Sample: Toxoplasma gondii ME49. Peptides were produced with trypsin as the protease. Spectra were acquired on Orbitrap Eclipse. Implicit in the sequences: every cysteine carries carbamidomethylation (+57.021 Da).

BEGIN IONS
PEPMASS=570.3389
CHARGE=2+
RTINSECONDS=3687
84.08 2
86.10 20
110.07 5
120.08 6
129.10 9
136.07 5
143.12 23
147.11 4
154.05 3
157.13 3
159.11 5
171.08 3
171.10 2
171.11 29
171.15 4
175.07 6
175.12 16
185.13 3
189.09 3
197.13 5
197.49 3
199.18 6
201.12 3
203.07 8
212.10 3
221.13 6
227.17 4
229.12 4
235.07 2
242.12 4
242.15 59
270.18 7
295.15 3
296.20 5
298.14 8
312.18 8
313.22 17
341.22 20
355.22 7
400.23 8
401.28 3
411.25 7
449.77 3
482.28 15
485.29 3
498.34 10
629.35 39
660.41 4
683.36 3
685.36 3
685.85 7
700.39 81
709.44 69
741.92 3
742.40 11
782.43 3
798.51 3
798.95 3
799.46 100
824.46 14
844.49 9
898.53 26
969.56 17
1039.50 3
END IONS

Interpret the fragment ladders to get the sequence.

The precursor appears at m/z 570.3389 with charge 2+; its neutral mass is 1138.663 Da.

Start at 19.018 (water plus a proton) and follow the y series from the C-terminus:
y1 175.12: +156.10 = R
y2 312.18: +137.06 = H
y3 411.25: +99.07 = V
y4 482.28: +71.03 = A
y5 629.35: +147.07 = F
y6 700.39: +71.04 = A
y7 799.46: +99.07 = V
y8 898.53: +99.07 = V
y9 969.56: +71.03 = A
Taking the last y ion from MH+ leaves 170.11 = a gap (could be A + V, or G + L/I, in either order)

b series, reading in from the N-terminus, initial value a proton (1.007):
b2 171.11: +170.10 = a gap (could be A + V, or G + L/I, in either order)
b3 242.15: +71.04 = A
b4 341.22: +99.07 = V

From these steps alone: {170.10}AVVAFAVHR.

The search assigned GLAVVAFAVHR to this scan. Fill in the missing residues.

170.10 = GL (calculated 170.106)
Its calculated mass is 1138.661 Da, and the precursor gives 1138.663.

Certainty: very strong
Assigned peaks: 175.12: y1, 312.18: y2, 411.25: y3, 482.28: y4, 629.35: y5, 700.39: y6, 799.46: y7, 400.23: y7++, 898.53: y8, 449.77: y8++, 969.56: y9, 171.11: b2, 242.15: b3, 341.22: b4, 295.15: y2-NH3, 683.36: y6-NH3, 782.43: y7-NH3, 143.12: a2, 313.22: a4, 157.13: LA-CO internal, 185.13: LA internal, 270.18: AVV internal, 86.10: imm(L/I), 110.07: imm(H), 120.08: imm(F)